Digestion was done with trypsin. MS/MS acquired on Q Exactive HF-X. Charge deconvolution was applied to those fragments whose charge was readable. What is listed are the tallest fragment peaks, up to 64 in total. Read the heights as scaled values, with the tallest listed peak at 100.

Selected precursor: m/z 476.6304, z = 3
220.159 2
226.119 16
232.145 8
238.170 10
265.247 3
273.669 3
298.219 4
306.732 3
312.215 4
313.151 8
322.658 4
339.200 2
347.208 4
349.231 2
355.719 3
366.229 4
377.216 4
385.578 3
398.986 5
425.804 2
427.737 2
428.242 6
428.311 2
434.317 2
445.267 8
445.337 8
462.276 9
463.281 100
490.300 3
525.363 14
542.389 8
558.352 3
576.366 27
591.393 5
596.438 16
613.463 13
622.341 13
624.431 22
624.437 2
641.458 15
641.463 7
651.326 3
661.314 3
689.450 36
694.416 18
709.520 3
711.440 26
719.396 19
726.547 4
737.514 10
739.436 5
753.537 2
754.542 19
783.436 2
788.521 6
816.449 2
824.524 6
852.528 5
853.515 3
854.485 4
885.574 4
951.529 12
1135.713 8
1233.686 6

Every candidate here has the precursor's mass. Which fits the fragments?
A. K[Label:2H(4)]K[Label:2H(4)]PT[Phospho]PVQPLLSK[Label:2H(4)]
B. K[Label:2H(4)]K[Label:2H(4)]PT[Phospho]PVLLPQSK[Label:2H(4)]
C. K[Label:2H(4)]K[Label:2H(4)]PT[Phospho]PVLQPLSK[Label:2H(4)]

K[Label:2H(4)]K[Label:2H(4)]PT[Phospho]PVLLPQSK[Label:2H(4)], choice B.

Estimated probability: 0.99
Annotation:
220.159 → y2-H2O
226.119 → internal PQ
232.145 → y4++
238.170 → y2
265.247 → b2
313.151 → internal PQS
339.200 → internal LPQ
366.229 → y3
434.317 → b8-H3PO4++
445.267 → y4-H2O
445.337 → b4-H3PO4
463.281 → y4
542.389 → b5-H3PO4
558.352 → y5-H2O
576.366 → y5
641.458 → b6-H3PO4
689.450 → y6
711.440 → a6
739.436 → b6
754.542 → b7-H3PO4
788.521 → y7
824.524 → a7
852.528 → b7
885.574 → y8